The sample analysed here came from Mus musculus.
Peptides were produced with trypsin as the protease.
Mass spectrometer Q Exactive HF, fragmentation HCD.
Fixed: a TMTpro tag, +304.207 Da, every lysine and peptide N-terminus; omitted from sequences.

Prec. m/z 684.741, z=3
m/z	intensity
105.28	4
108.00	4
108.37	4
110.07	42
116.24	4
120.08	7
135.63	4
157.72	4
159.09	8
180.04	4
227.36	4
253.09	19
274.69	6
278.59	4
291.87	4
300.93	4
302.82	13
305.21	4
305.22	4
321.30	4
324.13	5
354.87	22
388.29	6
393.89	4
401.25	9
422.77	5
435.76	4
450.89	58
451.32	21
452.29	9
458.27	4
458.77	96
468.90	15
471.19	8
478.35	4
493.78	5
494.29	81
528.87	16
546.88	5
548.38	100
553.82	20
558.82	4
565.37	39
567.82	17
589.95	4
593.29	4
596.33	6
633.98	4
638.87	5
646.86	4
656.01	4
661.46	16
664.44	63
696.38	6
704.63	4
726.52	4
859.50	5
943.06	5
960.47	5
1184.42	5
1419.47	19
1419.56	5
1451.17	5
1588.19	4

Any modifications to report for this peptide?
No modifications to list.

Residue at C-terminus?
Residue: lysine (K).

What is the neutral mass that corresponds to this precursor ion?
Using (m/z − 1.00728) × 3, the mass is 2051.201 Da.

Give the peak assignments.
451.32 y1; 548.38 y2; 274.69 y2++; 661.46 y3; 452.29 b1; 565.37 b2; 664.44 b3; 401.25 b4++; 458.77 b5++; 494.29 b6++; 567.82 b7++; 696.38 b9++; 558.82 b7-H2O++; 253.09 internal-HD; 324.13 internal-HDA; 110.07 H immonium; 120.08 F immonium; 159.09 W immonium; 305.22 cleaved tag

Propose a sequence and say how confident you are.
FLVHDAFWALPK
Confidence: very high, 99%

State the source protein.
Basement membrane-specific heparan sulfate proteoglycan core protein (Hspg2, Q05793), residues 589 to 600.

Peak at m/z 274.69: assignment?
Assignment for m/z 274.69: y2++, i.e. the last 2 residues (PK), charge 2+.

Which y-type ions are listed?
y1, y2 and y3.

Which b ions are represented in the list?
b1, b2, b3, b4, b5, b6, b7 and b9.